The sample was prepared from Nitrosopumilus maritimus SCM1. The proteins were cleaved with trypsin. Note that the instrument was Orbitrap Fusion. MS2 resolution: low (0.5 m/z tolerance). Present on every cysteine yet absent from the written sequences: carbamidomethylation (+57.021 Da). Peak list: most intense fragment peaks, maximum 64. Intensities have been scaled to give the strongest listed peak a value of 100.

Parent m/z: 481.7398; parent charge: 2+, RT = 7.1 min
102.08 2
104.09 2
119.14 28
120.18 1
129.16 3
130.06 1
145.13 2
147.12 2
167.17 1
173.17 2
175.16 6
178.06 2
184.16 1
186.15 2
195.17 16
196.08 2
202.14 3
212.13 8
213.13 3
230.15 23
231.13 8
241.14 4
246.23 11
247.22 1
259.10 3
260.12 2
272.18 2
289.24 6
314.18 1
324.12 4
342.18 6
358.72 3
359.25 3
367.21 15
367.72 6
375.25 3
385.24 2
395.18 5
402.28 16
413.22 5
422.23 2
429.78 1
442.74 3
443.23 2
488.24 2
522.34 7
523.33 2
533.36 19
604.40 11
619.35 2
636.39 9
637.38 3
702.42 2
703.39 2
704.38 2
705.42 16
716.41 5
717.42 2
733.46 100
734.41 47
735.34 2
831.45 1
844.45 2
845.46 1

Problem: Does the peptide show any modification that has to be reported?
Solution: No, none.

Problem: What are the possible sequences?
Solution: TQPNFEAR (99%)

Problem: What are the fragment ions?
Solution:
- 175.16: y1+
- 202.14: a2+
- 212.13: b2-H2O+
- 230.15: b2+
- 246.23: y2+
- 367.21: y6++
- 375.25: y3+
- 522.34: y4+
- 523.33: y4+ iso1
- 619.35: y5-NH3+
- 636.39: y5+
- 637.38: y5+ iso1
- 716.41: y6-NH3+
- 733.46: y6+
- 734.41: y6+ iso1
- 844.45: y7-NH3+
- 845.46: y7-NH3+ iso1

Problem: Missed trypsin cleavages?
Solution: Missed cleavages: none.

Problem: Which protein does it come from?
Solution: DNA-directed RNA polymerase subunit beta (Nmar_0347, A9A459), residues 436 to 443.

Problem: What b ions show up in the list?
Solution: b2.